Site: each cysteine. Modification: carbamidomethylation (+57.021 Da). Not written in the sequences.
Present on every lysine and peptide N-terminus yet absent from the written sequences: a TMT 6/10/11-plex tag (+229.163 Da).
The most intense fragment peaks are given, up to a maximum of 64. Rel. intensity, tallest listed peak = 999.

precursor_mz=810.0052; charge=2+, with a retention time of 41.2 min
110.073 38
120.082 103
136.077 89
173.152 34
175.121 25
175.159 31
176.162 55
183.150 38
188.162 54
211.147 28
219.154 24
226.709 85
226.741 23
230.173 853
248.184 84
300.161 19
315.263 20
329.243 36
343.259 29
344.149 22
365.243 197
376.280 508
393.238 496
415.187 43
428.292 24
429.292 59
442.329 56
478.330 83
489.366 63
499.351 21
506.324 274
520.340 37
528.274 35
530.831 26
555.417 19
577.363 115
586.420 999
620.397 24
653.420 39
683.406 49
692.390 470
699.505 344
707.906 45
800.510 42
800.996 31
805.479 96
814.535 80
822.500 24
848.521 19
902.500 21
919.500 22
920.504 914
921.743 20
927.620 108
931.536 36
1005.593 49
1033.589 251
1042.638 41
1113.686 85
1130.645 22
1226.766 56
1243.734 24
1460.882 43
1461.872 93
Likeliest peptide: YIADLDIPIK
Confidence: 99%
Theoretical neutral mass: 1617.9747 Da
Share of listed intensity explained: 82%
Backbone bonds with an ion: 9 of 9
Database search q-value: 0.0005
Observed mass: 1617.996 Da
Peptide ends: one end was not made by the enzyme
Order not fixed by the main ion series: none
Explained peaks: y3 (586.420), b6 (920.504), intact tag (230.173), y1 (376.280), b1 (393.238), b4 (692.390), y4 (699.505), b2 (506.324), b7 (1033.589), a1 (365.243), b3 (577.363), y6 (927.620), b5 (805.479), Y immonium (136.077), y8 (1113.686), a2 (478.330), y5 (814.535), y2 (489.366), y9 (1226.766), a7 (1005.593), int. ADLD (415.187), y7 (1042.638), int. IP-CO (183.150), parent-H2O^2 (800.996), int. IP (211.147), b9 (1243.734), int. DLD (344.149), b8 (1130.645), b6-H2O (902.500), int. IAD (300.161)

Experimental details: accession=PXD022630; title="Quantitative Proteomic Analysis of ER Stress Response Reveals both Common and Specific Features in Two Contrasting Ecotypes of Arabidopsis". Sample source (organism): Arabidopsis thaliana. Recorded for this sample: material: whole seedlings. Proteolysis: trypsin. Recorded with HCD fragmentation (instrument: Q Exactive).